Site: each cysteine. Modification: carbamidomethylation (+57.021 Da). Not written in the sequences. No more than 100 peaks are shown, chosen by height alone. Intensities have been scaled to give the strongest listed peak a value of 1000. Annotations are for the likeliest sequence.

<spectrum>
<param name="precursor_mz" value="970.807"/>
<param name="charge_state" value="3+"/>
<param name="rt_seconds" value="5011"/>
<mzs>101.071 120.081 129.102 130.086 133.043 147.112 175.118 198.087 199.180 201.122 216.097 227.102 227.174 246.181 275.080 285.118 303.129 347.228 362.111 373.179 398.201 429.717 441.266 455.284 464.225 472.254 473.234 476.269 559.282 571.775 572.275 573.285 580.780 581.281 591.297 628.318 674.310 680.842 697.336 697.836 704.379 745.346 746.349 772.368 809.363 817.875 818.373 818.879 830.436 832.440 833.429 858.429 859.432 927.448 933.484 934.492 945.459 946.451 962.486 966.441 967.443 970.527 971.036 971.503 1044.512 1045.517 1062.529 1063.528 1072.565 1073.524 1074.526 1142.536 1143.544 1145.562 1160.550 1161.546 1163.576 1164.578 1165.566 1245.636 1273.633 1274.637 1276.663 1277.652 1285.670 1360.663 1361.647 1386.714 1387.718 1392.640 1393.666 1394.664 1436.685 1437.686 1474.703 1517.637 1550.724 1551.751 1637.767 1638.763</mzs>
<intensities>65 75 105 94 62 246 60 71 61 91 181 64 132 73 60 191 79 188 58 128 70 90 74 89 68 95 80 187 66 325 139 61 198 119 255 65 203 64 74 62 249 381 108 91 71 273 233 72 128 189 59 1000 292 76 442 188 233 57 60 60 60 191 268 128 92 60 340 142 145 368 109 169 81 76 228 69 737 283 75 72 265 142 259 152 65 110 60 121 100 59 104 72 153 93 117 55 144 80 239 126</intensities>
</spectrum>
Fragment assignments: [(147.112, "y1 +K"), (246.181, "y2 +V"), (347.228, "y3 +T"), (476.269, "y4 +E"), (591.297, "y5 +D"), (704.379, "y6 +L"), (832.440, "y7 +Q"), (933.484, "y8 +T"), (1062.529, "y9 +E"), (1163.576, "y10 +T"), (1276.663, "y11 +L"), (1436.685, "y12 +C"), (1550.724, "y13 +N"), (1637.767, "y14 +S"), (373.179, "b3 +RSE"), (472.254, "b4 +V"), (559.282, "b5 +S"), (674.310, "b6 +D"), (745.346, "b7 +A"), (858.429, "b8 +I"), (429.717, "b8^2"), (945.459, "b9 +S"), (473.234, "b9^2"), (1073.524, "b10 +Q"), (1160.550, "b11 +S"), (580.780, "b11^2"), (1273.633, "b12 +L"), (1360.663, "b13 +S"), (680.842, "b13^2"), (1474.703, "b14 +N"), (817.875, "b15^2 +C"), (129.102, "y1-H2O"), (130.086, "y1-NH3"), (1044.512, "y9-H2O"), (1145.562, "y10-H2O"), (927.448, "b9-H2O"), (464.225, "b9-H2O^2"), (1142.536, "b11-H2O"), (571.775, "b11-H2O^2"), (628.318, "b12-H2O^2"), (809.363, "b15-NH3^2"), (830.436, "a8"), (1045.517, "a10"), (1245.636, "a12"), (198.087, "int SQ-H2O"), (201.122, "int IS"), (216.097, "int SQ"), (275.080, "int NC"), (285.118, "int SQS-H2O"), (303.129, "int SQS"), (362.111, "int SNC"), (101.071, "Imm-Q"), (133.043, "Imm-C(cam)"), (572.275, "b11-H2O^2 isotope"), (581.281, "b11^2 isotope"), (746.349, "b7 isotope"), (818.373, "b15^2 isotope"), (818.879, "b15^2 2nd isotope"), (859.432, "b8 isotope"), (934.492, "y8 isotope"), (1063.528, "y9 isotope"), (1074.526, "b10 isotope"), (1143.544, "b11-H2O isotope"), (1161.546, "b11 isotope"), (1164.578, "y10 isotope"), (1274.637, "b12 isotope"), (1437.686, "y12 isotope"), (1638.763, "y14 isotope")]
What it could be:
1. RSEVSDAISQSLSNCLTETQLDETVK (firm)
Mods: only the fixed ones; Intensity explained: 81%

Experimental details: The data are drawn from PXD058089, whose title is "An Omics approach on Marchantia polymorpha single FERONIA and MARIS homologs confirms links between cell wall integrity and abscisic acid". Taxon: Marchantia polymorpha. Sample conditions: run type: fraction series; material: thallus with rhizoids; pooled conditions: Tak-1, Tak-2, Mpfer-1, Mpmri-1; extract: strong cation exchange fractionation; fraction: SCX fraction 7. Enzyme used for proteolysis: trypsin. The instrument in this experiment was Q Exactive Plus; ions were fragmented by HCD.